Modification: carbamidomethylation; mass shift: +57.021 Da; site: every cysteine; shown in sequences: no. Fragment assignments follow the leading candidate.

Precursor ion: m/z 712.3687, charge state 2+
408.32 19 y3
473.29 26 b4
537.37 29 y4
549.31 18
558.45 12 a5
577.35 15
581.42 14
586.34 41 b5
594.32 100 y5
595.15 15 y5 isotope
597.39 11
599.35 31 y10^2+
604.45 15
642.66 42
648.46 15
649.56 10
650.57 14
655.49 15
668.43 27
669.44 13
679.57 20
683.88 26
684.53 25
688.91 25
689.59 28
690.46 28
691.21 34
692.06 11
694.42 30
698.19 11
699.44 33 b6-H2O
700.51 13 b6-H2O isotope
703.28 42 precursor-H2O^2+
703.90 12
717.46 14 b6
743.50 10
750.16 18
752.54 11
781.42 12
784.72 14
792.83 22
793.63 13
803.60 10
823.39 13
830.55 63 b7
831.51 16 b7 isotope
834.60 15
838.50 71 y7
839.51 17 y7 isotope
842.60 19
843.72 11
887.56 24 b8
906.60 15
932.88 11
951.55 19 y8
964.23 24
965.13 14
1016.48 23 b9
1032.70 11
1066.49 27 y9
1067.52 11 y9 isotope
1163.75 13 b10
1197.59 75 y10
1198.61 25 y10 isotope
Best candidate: LLMDIMLGEFNK (confident)
Formula: C64H106N14O18S2; Calculated mass: 1422.7251 Da; Intensity explained: 52%; Bonds covered: 9 of 11; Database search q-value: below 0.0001; Neutral mass: 1422.723 Da

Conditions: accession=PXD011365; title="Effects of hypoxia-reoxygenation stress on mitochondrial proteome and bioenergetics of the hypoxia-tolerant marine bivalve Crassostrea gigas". Organism: Magallana gigas. Conditions of this sample: material: gill mitochondria; extract: phosphoprotein-enriched mitochondrial proteins. Digest: trypsin. Low-resolution MS/MS; allow 0.5 m/z on fragment masses.